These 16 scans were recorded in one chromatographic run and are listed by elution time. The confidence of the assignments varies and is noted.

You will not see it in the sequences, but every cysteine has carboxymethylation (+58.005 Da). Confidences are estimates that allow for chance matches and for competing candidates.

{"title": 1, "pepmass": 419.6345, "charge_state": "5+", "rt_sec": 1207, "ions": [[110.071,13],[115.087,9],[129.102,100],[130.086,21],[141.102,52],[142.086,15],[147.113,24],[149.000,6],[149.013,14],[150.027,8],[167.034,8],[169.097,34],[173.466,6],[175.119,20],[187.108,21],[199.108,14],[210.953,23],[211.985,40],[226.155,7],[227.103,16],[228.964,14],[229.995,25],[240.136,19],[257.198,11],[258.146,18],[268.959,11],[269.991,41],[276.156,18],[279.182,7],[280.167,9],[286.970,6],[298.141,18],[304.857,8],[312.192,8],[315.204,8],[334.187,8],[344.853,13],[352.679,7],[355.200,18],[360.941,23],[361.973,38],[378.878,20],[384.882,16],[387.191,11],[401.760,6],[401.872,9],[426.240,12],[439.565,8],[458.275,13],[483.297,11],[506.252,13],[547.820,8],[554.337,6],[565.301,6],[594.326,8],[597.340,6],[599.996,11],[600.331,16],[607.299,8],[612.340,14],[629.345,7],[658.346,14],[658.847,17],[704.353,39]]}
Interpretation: unassigned
Observed mass: 2093.136 Da

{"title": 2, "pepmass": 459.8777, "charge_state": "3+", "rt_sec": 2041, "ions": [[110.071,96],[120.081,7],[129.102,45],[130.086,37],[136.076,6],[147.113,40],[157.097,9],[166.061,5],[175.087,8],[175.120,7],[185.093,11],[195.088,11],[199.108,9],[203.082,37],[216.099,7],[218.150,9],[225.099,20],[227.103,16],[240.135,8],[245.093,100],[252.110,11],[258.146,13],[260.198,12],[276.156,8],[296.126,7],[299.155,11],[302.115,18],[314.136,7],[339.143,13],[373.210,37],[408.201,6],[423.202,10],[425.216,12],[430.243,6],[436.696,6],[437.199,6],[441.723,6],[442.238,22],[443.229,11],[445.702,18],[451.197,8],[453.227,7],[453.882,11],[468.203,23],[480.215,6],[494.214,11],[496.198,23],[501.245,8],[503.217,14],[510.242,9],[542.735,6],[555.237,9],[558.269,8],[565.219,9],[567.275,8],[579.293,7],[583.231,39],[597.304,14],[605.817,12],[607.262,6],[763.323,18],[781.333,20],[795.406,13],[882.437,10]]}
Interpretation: FN(-nh3)GGHSPTHSPEK (favoured)
Observed mass: 1376.611 Da
Peak labels: 110.071 = imm. H, 120.081 = imm. F, 129.102 = y1-H2O+, 130.086 = y1-NH3+, 147.113 = y1+, 157.097 = internal-SP-CO, 185.093 = internal-SP, 195.088 = internal-GH, 199.108 = internal-PT, 225.099 = internal-HS, 227.103 = internal-PE, 245.093 = b2+, 252.110 = internal-GGH, 258.146 = y2-H2O+, 276.156 = y2+, 296.126 = internal-SPE-H2O, 299.155 = y5++, 302.115 = b3+, 314.136 = internal-SPE, 339.143 = internal-GGHS, 373.210 = y3+, 423.202 = internal-HSPT, 441.723 = y8++, 442.238 = y4-H2O+, 451.197 = internal-HSPE, 453.882 = prec-H2O+++, 468.203 = a5+, 494.214 = b10-H2O++, 496.198 = b5+, 501.245 = y9-H2O++, 503.217 = b10++, 542.735 = b11-H2O++, 555.237 = a6+, 558.269 = y11-H2O++, 565.219 = b6-H2O+, 567.275 = y11++, 579.293 = y5-H2O+, 583.231 = b6+, 597.304 = y5+, 607.262 = b12-H2O++, 763.323 = b8-H2O+, 781.333 = b8+, 795.406 = y7+, 882.437 = y8+

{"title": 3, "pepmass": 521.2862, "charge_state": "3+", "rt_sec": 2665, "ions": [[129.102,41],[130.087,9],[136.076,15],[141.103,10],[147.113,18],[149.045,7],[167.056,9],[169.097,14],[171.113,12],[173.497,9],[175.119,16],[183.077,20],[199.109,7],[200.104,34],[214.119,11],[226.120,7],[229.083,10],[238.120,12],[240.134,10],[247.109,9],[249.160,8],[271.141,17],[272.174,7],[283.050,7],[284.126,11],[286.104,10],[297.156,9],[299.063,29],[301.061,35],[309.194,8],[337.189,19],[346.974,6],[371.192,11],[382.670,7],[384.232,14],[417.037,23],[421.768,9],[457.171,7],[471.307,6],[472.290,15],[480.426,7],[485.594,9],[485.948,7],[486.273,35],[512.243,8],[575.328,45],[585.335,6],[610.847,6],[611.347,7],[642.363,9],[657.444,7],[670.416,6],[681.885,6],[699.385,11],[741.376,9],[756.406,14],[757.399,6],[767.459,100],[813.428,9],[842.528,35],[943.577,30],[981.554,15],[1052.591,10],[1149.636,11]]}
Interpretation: AQAAAPAS(fo)VPAQAPKR (probable)
Molecular formula: C67H112N22O21 | Monoisotopic mass: 1560.8372 Da | Precursor mass error: -0.3 ppm | Observed mass: 1560.837 Da | Stretches of unproven order: A1-Q2, S8-V9, P10-Q12, A13-K15
Peak labels: 175.119 = y1+, 183.077 = b2-NH3+, 200.104 = b2+, 214.119 = internal-AAA, 240.134 = internal-AAP, 271.141 = b3+, 284.126 = internal-PAS(fo), 297.156 = internal-PAQ, 384.232 = y7++, 471.307 = y4+, 575.328 = y11++, 610.847 = y12++, 611.347 = y12++ isotope, 681.885 = y14++, 767.459 = y7+, 981.554 = y9+, 1052.591 = y10+, 1149.636 = y11+

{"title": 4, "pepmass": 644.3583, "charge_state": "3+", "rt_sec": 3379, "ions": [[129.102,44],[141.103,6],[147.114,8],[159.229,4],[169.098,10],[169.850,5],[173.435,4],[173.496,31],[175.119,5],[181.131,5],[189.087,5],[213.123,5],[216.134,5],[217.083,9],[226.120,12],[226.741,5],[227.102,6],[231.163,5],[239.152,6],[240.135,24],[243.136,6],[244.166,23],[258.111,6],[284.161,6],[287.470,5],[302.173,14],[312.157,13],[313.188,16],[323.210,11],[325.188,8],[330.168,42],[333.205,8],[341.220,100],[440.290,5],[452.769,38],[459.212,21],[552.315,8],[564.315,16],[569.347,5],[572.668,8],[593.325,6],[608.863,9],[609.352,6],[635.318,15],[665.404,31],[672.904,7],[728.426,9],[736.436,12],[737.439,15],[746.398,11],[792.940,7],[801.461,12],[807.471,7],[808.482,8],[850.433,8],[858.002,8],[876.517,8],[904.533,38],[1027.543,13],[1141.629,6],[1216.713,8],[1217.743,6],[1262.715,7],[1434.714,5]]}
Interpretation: (fo)-STLEQKPSKPAAPQVPPK (favoured) or S(fo)TLEQKPSKPAAPQVPPK (outside chance) or ST(fo)LEQKPSKPAAPQVPPK (outside chance)
Observed mass: 1930.053 Da
Peak labels for the leading candidate: 129.102 = y1-H2O+, 141.103 = internal-PA-CO, 147.114 = y1+, 169.098 = internal-PA, 189.087 = a2+, 216.134 = internal-SK, 217.083 = b2+, 226.120 = internal-PQ, 240.135 = internal-PAA, 243.136 = internal-LE, 244.166 = y2+, 258.111 = internal-EQ, 302.173 = a3+, 312.157 = b3-H2O+, 313.188 = internal-KPS, 323.210 = y3-H2O+, 325.188 = internal-PQV, 330.168 = b3+, 333.205 = y6++, 341.220 = y3+, 440.290 = y4+, 452.769 = y9++, 459.212 = b4+, 552.315 = internal-PSKPAA, 564.315 = internal-PAAPQV, 608.863 = y12++, 665.404 = y6+, 672.904 = y13++, 728.426 = y14-NH3++, 736.436 = y7+, 746.398 = b14++, 792.940 = y15-NH3++, 801.461 = y15++, 807.471 = y8+, 858.002 = y16++, 904.533 = y9+, 1027.543 = b9+, 1216.713 = y12+

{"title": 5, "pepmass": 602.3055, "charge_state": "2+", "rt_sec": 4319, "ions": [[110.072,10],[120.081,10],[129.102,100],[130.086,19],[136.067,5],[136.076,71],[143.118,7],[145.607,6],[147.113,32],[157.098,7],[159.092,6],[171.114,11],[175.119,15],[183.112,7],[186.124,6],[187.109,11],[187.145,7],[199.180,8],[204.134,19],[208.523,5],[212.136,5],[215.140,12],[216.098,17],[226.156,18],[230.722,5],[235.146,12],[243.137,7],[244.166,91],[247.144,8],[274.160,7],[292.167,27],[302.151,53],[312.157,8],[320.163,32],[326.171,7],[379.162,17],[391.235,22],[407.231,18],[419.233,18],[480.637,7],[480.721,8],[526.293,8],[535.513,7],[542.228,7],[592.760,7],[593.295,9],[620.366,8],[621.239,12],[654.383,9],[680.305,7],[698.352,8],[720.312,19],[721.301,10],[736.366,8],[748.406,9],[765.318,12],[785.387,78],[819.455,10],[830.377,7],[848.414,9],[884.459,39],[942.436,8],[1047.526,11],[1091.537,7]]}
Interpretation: (fo)-KYVSQYYPK (probable)
Molecular formula: C58H82N12O16 | Monoisotopic mass: 1202.5972 Da | Precursor mass error: -0.6 ppm | Observed mass: 1202.596 Da | Stretches of unproven order: Q5-Y6
Peak labels: 129.102 = a1+, 130.086 = y1-NH3+, 136.076 = imm. Y, 147.113 = y1+, 157.098 = b1+, 187.109 = internal-VS, 216.098 = internal-SQ, 226.156 = y2-H2O+, 244.166 = y2+, 292.167 = a2+, 302.151 = b2-H2O+, 320.163 = b2+, 379.162 = internal-SQY, 391.235 = a3+, 407.231 = y3+, 419.233 = b3+, 480.721 = b7++, 542.228 = internal-SQYY, 593.295 = prec-H2O++, 698.352 = y5+, 785.387 = y6+, 884.459 = y7+, 942.436 = b7-H2O+, 1047.526 = y8+

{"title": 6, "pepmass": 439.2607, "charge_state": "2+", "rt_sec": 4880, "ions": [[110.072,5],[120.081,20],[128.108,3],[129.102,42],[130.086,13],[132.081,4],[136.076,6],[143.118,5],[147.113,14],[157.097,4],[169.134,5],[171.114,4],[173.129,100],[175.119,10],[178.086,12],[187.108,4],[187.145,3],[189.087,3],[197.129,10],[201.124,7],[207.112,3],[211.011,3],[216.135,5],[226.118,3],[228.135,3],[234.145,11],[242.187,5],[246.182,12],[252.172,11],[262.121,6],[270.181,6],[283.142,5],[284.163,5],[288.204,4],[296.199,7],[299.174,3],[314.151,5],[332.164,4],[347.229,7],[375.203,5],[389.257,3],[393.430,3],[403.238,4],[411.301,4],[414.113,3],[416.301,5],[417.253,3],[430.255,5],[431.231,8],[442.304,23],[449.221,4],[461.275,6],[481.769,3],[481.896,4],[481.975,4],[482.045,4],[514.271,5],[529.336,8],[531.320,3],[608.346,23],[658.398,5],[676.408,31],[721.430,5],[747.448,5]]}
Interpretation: (fo)-KLFNLSK (probable) or K(fo)LFNLSK (outside chance)
Molecular formula: C41H68N10O11 | Monoisotopic mass: 876.5069 Da | Precursor mass error: -0.1 ppm | Observed mass: 876.507 Da | Stretches of unproven order: none
Peak labels for the leading candidate: 120.081 = imm. F, 129.102 = a1+, 130.086 = y1-NH3+, 147.113 = y1+, 157.097 = b1+, 216.135 = y2-H2O+, 234.145 = y2+, 242.187 = a2+, 252.172 = b2-H2O+, 270.181 = b2+, 347.229 = y3+, 375.203 = internal-LFN, 389.257 = a3+, 417.253 = b3+, 430.255 = prec-H2O++, 461.275 = y4+, 514.271 = b4-NH3+, 608.346 = y5+, 721.430 = y6+

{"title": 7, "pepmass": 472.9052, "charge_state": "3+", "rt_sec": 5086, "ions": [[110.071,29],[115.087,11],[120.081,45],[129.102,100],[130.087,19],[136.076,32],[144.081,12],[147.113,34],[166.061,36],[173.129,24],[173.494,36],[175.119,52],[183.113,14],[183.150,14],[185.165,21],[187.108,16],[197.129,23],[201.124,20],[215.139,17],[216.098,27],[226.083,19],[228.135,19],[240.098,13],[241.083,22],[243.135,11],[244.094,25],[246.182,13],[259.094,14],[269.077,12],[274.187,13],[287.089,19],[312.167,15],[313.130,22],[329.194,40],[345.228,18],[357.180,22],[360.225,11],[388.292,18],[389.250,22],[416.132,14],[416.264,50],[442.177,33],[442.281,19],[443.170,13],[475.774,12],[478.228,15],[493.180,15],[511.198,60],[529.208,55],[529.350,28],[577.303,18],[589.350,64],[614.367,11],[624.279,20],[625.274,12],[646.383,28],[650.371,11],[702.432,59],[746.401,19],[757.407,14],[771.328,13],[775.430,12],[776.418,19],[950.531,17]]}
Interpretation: (fo)-HFESLEEELKK (probable)
Molecular formula: C63H97N15O22 | Monoisotopic mass: 1415.6933 Da | Precursor mass error: +0.4 ppm | Observed mass: 1415.694 Da | Stretches of unproven order: L9-K10
Peak labels: 110.071 = imm. H, 120.081 = imm. F, 129.102 = y1-H2O+, 130.087 = y1-NH3+, 147.113 = y1+, 166.061 = b1+, 313.130 = b2+, 388.292 = y3+, 442.177 = b3+, 511.198 = b4-H2O+, 529.208 = b4+, 624.279 = b5-H2O+, 646.383 = y5+, 757.407 = y6-H2O+, 771.328 = b6+, 775.430 = y6+

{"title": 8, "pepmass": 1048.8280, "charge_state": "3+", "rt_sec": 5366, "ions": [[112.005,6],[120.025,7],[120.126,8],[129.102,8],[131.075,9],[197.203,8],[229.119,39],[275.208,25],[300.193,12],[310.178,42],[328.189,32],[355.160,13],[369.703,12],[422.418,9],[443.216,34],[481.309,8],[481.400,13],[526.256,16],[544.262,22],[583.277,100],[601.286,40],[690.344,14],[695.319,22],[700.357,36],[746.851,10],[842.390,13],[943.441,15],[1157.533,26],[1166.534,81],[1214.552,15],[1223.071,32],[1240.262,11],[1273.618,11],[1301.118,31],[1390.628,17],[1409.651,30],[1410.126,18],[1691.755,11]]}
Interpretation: (fo)-VTVDTGVIPASEEKAETPTAAEDDNEGDKK (uncertain)
Observed mass: 3143.462 Da
Peak labels: 129.102 = y1-H2O+, 229.119 = b2+, 275.208 = y2+, 300.193 = a3+, 310.178 = b3-H2O+, 328.189 = b3+, 443.216 = b4+, 526.256 = b5-H2O+, 544.262 = b5+, 583.277 = b6-H2O+, 601.286 = b6+, 690.344 = y6+, 695.319 = y13++, 700.357 = b7+, 1157.533 = y22-H2O++, 1166.534 = y22++, 1214.552 = y23-NH3++, 1223.071 = y23++, 1301.118 = y25++

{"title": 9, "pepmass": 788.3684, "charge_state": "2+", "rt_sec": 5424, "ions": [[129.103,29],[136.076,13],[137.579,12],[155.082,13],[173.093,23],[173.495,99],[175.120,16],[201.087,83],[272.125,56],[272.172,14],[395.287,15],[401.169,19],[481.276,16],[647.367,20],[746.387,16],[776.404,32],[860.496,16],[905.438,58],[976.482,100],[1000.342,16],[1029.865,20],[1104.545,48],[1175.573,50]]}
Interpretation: AEAEAQAEELS(fo)FPR (probable)
Molecular formula: C67H102N18O26 | Monoisotopic mass: 1574.7213 Da | Precursor mass error: +0.6 ppm | Observed mass: 1574.722 Da | Stretches of unproven order: A1-E2, E9-F12
Peak labels: 173.093 = a2+, 175.120 = y1+, 201.087 = b2+, 272.125 = b3+, 272.172 = y2+, 401.169 = b4+, 776.404 = y6+, 905.438 = y7+, 976.482 = y8+, 1104.545 = y9+, 1175.573 = y10+

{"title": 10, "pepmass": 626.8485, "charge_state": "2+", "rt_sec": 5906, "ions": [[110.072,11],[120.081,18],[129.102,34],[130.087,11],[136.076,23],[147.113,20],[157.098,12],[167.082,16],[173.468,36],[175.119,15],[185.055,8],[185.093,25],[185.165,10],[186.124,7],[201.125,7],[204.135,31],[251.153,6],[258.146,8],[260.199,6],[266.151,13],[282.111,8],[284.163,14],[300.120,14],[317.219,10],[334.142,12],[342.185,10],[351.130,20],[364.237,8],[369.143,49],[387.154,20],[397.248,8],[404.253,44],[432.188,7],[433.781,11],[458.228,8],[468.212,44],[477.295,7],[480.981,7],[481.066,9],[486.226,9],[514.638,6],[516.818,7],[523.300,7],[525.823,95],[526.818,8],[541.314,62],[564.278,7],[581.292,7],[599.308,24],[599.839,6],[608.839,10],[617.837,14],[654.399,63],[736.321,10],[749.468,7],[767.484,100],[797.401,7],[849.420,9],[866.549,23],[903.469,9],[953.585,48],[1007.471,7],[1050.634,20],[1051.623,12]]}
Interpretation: (fo)-SSPSVLIHSLGK (favoured) or S(fo)SPSVLIHSLGK (outside chance) or SS(fo)PSVLIHSLGK (outside chance)
Observed mass: 1251.682 Da
Peak labels for the leading candidate: 110.072 = imm. H, 129.102 = y1-H2O+, 130.087 = y1-NH3+, 147.113 = y1+, 157.098 = internal-SP-CO, 167.082 = internal-SP-H2O, 185.055 = b2-H2O+, 185.093 = internal-SP, 186.124 = y2-H2O+, 201.125 = internal-SL, 204.135 = y2+, 251.153 = internal-IH, 258.146 = internal-SLG, 266.151 = internal-PSV-H2O, 282.111 = b3-H2O+, 284.163 = internal-PSV, 300.120 = b3+, 317.219 = y3+, 364.237 = internal-LIH, 369.143 = b4-H2O+, 387.154 = b4+, 397.248 = internal-PSVL, 404.253 = y4+, 433.781 = y8++, 458.228 = a5+, 468.212 = b5-H2O+, 477.295 = y9++, 486.226 = b5+, 516.818 = y10-H2O++, 523.300 = y5-H2O+, 525.823 = y10++, 541.314 = y5+, 581.292 = b6-H2O+, 599.308 = b6+, 654.399 = y6+, 749.468 = y7-H2O+, 767.484 = y7+, 866.549 = y8+, 953.585 = y9+, 1050.634 = y10+

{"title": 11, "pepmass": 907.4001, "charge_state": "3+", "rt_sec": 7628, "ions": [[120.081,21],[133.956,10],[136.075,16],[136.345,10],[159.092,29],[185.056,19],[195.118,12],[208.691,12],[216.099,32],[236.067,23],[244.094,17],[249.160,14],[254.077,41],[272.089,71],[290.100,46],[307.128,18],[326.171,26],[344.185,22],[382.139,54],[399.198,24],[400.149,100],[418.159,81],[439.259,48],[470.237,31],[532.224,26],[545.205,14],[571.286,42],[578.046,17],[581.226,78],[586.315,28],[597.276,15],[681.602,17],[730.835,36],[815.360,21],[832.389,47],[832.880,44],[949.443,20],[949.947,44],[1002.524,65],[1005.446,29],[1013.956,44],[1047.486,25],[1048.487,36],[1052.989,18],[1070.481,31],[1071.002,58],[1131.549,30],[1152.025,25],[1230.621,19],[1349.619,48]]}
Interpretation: (fo)-SSSQYIESFWQSSQSQNFTAHDK (probable)
Molecular formula: C118H166N32O43 | Monoisotopic mass: 2719.1787 Da | Precursor mass error: -0.1 ppm | Observed mass: 2719.178 Da | Stretches of unproven order: S1-S3, S8-Q11, S12-Q14, S15-Q16, N17-F18, H21-K23
Peak labels: 120.081 = imm. F, 136.075 = imm. Y, 159.092 = imm. W, 185.056 = b2-H2O+, 216.099 = internal-SQ, 272.089 = b3-H2O+, 290.100 = b3+, 399.198 = y3+, 400.149 = b4-H2O+, 418.159 = b4+, 470.237 = y4+, 571.286 = y5+, 581.226 = b5+, 730.835 = y13-NH3++, 815.360 = y7-NH3+, 832.389 = y7+, 949.443 = y16++, 949.947 = y16++ isotope, 1005.446 = y17-NH3++, 1013.956 = y17++, 1047.486 = y9+, 1070.481 = y18++, 1152.025 = y19++, 1349.619 = y12+

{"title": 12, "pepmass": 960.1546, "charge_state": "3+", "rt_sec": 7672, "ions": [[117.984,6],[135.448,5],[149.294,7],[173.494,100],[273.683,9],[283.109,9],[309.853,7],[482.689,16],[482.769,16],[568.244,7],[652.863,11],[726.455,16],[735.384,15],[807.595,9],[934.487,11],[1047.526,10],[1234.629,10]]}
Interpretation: (fo)-HNKDLVAQTAQPDQPNYGFPLDLLR (outside chance)
Observed mass: 2877.442 Da
Peak labels: 652.863 = y11++, 726.455 = y6+, 735.384 = b6+, 934.487 = b8+, 1234.629 = b11+

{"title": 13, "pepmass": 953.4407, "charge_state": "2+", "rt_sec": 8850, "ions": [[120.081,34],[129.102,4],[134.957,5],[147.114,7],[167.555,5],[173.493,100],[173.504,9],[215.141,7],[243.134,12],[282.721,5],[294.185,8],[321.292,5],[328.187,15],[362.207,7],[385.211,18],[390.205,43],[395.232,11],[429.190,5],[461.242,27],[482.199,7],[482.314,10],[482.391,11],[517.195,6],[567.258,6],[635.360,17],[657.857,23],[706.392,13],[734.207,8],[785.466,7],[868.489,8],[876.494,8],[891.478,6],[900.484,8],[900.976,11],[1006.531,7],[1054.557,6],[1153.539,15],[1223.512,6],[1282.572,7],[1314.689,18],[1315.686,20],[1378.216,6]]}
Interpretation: (fo)-TLFAYEGTNEDELTFK (probable)
Molecular formula: C86H124N18O31 | Monoisotopic mass: 1904.8680 Da | Precursor mass error: -0.6 ppm | Observed mass: 1904.867 Da | Stretches of unproven order: T1-L2, G7-L13
Peak labels: 120.081 = imm. F, 129.102 = y1-H2O+, 147.114 = y1+, 215.141 = a2+, 243.134 = b2+, 294.185 = y2+, 362.207 = a3+, 390.205 = b3+, 395.232 = y3+, 461.242 = b4+, 1153.539 = y10+, 1282.572 = y11+

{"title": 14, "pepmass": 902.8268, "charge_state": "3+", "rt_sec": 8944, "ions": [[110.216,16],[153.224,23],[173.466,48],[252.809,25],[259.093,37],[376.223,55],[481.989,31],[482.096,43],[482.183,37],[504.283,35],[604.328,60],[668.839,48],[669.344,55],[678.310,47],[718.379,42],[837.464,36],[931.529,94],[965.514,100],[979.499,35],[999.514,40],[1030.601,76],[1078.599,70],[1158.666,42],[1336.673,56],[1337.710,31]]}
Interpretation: no peptide assigned
Observed mass: 2705.459 Da

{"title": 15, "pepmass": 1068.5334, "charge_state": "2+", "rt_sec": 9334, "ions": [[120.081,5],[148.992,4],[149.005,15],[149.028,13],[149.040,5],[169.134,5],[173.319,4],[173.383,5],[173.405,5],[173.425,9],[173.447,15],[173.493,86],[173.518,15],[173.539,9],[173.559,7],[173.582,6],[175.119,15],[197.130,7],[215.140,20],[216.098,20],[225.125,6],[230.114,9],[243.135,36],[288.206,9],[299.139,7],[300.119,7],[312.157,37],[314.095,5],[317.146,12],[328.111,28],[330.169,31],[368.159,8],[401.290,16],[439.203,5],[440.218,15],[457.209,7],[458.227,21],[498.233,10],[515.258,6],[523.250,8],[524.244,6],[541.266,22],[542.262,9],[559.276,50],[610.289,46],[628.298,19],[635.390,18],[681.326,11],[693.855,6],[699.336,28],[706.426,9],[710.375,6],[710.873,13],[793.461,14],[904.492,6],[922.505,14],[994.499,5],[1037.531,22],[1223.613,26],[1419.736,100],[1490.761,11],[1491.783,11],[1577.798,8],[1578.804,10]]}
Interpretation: (fo)-TISQTSAPVWDESASFLIR (probable)
Molecular formula: C95H146N24O32 | Monoisotopic mass: 2135.0535 Da | Precursor mass error: -0.6 ppm | Observed mass: 2135.052 Da | Stretches of unproven order: T1-I2, P8-V9, S15-F16
Peak labels: 120.081 = imm. F, 169.134 = internal-PV-CO, 175.119 = y1+, 197.130 = internal-PV, 215.140 = a2+, 216.098 = internal-SQ, 225.125 = b2-H2O+, 230.114 = internal-QT, 243.135 = b2+, 288.206 = y2+, 299.139 = internal-SQT-H2O, 312.157 = b3-H2O+, 317.146 = internal-SQT, 330.169 = b3+, 401.290 = y3+, 440.218 = b4-H2O+, 458.227 = b4+, 541.266 = b5-H2O+, 559.276 = b5+, 628.298 = b6-H2O+, 635.390 = y5+, 699.336 = b7-H2O+, 706.426 = y6+, 710.375 = y12++, 793.461 = y7+, 904.492 = y8-H2O+, 922.505 = y8+, 1037.531 = y9+, 1223.613 = y10+, 1419.736 = y12+, 1490.761 = y13+, 1577.798 = y14+, 1578.804 = y14+ isotope

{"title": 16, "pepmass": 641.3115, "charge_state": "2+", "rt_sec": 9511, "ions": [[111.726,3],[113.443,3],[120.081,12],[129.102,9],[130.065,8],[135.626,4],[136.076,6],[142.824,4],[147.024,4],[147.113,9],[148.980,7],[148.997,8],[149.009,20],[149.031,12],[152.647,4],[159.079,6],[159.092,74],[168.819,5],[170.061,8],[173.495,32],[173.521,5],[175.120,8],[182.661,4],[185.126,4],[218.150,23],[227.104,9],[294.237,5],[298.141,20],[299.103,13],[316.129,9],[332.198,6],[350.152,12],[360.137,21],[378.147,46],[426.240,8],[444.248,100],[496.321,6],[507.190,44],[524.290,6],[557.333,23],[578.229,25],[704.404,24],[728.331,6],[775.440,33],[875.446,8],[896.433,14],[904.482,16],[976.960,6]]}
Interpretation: (fo)-YWEAFLPEAK (probable)
Molecular formula: C63H84N12O17 | Monoisotopic mass: 1280.6077 Da | Precursor mass error: +0.6 ppm | Observed mass: 1280.608 Da | Stretches of unproven order: Y1-W2, P7-E8
Peak labels: 120.081 = imm. F, 129.102 = y1-H2O+, 136.076 = imm. Y, 147.113 = y1+, 159.092 = imm. W, 218.150 = y2+, 227.104 = internal-PE, 298.141 = internal-PEA, 316.129 = internal-WE, 332.198 = internal-AFL, 350.152 = a2+, 360.137 = b2-H2O+, 378.147 = b2+, 426.240 = y4-H2O+, 444.248 = y4+, 507.190 = b3+, 557.333 = y5+, 578.229 = b4+, 704.404 = y6+, 775.440 = y7+, 904.482 = y8+

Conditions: Species sampled: Homo sapiens. Doxycycline-induced BirA-Rho GTPase, 50 uM biotin 16 h, RIPA lysis, streptavidin pulldown, gel stacking band, trypsin digestion, nanoLC 3 h gradient, Orbitrap Fusion HCD, Mascot search. Conditions of this sample: material: immortalized podocytes, streptavidin pulldown; treatment: BioID bait Cdc42; genotype: wild type. Proteolysis was carried out with trypsin. Measured on Orbitrap Fusion.